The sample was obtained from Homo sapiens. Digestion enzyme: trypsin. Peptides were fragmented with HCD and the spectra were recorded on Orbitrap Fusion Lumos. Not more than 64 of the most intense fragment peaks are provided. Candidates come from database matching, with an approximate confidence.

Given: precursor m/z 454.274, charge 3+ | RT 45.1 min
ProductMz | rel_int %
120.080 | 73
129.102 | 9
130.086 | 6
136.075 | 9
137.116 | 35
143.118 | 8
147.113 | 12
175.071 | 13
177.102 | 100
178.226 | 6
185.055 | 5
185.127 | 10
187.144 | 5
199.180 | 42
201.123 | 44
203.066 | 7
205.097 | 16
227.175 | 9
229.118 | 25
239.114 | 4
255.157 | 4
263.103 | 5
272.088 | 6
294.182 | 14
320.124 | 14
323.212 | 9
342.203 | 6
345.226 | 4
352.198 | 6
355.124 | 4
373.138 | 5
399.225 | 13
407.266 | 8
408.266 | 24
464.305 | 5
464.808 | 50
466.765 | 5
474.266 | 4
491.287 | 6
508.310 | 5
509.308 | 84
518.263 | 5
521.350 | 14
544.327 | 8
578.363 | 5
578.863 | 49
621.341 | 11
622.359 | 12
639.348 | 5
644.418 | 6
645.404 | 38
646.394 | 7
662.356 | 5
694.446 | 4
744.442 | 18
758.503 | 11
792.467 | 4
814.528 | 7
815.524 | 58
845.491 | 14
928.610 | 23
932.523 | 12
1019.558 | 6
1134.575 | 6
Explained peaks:
177.102  a2
509.308  y4
120.080  imm(F)
815.524  y7
464.808  y8++
578.863  y10++
201.123  int DI-CO
199.180  int IL-CO
229.118  int DI
408.266  y7++
928.610  y8
205.097  b2
521.350  y9++
320.124  b3
399.225  int DILG
758.503  y6
185.127  y1
227.175  int IL
323.212  y5++
342.203  int DIL
263.103  int FD
255.157  y4++
Leading candidate: GFDILGIK[Label:13C(6)15N(2)]PVQR[Label:13C(6)15N(4)]
P(correct): 99%
PTMs: a heavy SILAC label on K8 and a heavy SILAC label on R12
Calculated monoisotopic mass: 1359.7993 Da
Measured neutral mass: 1359.800 Da
Residues whose order the peaks leave open: G1-F2, P9-Q11